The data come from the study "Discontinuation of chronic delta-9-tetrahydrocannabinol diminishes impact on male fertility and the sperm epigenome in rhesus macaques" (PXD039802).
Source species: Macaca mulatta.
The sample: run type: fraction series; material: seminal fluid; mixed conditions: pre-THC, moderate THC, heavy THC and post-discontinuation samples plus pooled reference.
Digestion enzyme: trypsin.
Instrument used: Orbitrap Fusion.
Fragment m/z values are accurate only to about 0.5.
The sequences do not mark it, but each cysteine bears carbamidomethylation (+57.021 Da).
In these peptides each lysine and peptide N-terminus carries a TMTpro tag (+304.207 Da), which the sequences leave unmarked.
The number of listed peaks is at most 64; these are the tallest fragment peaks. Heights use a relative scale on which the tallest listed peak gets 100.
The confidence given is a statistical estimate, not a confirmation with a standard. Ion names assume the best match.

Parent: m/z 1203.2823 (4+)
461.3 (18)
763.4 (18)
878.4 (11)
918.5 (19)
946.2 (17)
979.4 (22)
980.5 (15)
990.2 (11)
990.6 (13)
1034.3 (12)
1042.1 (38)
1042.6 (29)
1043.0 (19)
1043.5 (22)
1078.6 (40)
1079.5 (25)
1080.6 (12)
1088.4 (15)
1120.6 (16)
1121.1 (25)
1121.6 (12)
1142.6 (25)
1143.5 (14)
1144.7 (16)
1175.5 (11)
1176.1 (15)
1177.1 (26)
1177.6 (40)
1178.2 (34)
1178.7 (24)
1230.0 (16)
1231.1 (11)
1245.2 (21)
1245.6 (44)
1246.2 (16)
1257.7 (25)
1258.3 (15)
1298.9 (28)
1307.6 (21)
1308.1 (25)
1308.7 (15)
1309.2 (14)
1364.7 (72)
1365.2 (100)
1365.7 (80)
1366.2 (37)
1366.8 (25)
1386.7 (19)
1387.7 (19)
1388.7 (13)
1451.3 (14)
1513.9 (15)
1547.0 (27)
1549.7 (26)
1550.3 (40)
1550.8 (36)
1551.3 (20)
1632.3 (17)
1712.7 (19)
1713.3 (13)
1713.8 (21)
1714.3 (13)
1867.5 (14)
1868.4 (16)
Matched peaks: 1364.7 = b18++, 1078.6 = b7, 1042.1 = y16++, 1550.8 = y22-H2O++, 1549.7 = y12, 1177.1 = b15++, 1142.6 = y9, 1079.5 = b7 13C, 979.4 = y8, 1245.2 = y27+++, 1307.6 = b17++, 1387.7 = y11 13C, 1712.7 = y13, 1386.7 = y11, 918.5 = b6, 461.3 = b2, 763.4 = y6, 1230.0 = y19++, 1120.6 = b14++, 980.5 = y8 13C, 1143.5 = y9 13C, 1175.5 = b8, 878.4 = y7
Best hit: GVPCEACPNNCEDKLCTNPCIYYDEYTDCSLEVR
Match confidence: 0.90
Alternatives: nothing close
Monoisotopic mass: 4809.1081 Da
Intensity explained: 36%
Backbone bonds with an ion: 15 of 33
Protein match: Cysteine-rich secretory protein 1 (CRISP1, Q9XSD3)
Residues: 192-225